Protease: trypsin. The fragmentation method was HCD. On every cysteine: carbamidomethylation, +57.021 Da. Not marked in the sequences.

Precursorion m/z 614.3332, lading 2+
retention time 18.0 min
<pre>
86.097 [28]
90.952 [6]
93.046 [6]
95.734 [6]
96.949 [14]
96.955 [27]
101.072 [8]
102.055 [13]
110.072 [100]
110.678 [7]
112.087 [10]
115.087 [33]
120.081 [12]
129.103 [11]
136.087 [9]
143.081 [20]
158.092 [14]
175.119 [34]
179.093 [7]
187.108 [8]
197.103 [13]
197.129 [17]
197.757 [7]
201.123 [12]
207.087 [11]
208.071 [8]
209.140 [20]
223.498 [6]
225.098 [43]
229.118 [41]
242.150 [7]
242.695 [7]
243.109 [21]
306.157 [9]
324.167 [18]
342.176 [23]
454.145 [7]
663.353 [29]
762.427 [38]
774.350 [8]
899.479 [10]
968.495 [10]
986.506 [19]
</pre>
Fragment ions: 101.072 -> Q immonium, 110.072 -> H immonium, 112.087 -> R-17 immonium, 115.087 -> a2, 120.081 -> F immonium, 143.081 -> b2, 158.092 -> y1-17, 175.119 -> y1, 187.108 -> internal-VS, 197.103 -> internal-SH-28, 207.087 -> internal-SH-18, 225.098 -> internal-SH, 242.150 -> b3, 243.109 -> internal-NQ, 306.157 -> internal-VSH-18, 324.167 -> internal-VSH, 342.176 -> internal-VNQ, 663.353 -> y5, 762.427 -> y6, 899.479 -> y7, 968.495 -> y8-18, 986.506 -> y8
Top candidate: AAVSHVNQVFR
Confidence in the match: 99%
PTMs: none
Explained intensity: 65%
Bond coverage: 6 of 10
Residues whose order the peaks leave open: N7-F10